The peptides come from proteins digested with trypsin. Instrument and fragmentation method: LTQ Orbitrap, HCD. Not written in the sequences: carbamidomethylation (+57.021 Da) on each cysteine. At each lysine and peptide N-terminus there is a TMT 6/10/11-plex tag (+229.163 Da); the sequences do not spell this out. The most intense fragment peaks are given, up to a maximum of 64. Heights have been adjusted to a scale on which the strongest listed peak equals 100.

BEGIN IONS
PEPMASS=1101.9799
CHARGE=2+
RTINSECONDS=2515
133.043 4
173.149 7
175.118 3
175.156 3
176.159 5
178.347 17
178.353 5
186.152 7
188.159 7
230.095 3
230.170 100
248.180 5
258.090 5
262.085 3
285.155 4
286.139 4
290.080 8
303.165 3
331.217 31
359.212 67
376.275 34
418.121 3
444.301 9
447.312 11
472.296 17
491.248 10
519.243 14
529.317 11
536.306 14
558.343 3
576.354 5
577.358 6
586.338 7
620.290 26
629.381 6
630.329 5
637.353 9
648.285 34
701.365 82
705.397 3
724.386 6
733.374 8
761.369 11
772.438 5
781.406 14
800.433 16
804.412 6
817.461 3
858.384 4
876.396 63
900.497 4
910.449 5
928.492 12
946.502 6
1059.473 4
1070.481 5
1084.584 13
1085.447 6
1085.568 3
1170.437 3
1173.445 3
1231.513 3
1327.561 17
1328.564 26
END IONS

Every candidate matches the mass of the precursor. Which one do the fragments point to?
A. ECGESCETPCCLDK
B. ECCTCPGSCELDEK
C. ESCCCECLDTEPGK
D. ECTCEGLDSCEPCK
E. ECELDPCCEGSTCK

E. Matched b and y ions stand at 3 for A, 3 for B, 2 for C, 5 for D and 13 for E.

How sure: 0.99
Interpreted peaks: y1 = 376.275, y2 = 536.306, y3 = 637.353, y4 = 724.386, y5 = 781.406, y6 = 910.449, y7 = 1070.481, y9 = 1327.561, b1 = 359.212, b2 = 519.243, b3 = 648.285, b4 = 761.369, b5 = 876.396, b5-H2O = 858.384, a1 = 331.217, a2 = 491.248, a3 = 620.290, a4 = 733.374, int. PC-CO = 230.095, int. PC = 258.090, int. TC = 262.085, int. CE = 290.080, int. PCC = 418.121, immonium C(cam) = 133.043, tag ion = 230.170, y9 iso1 = 1328.564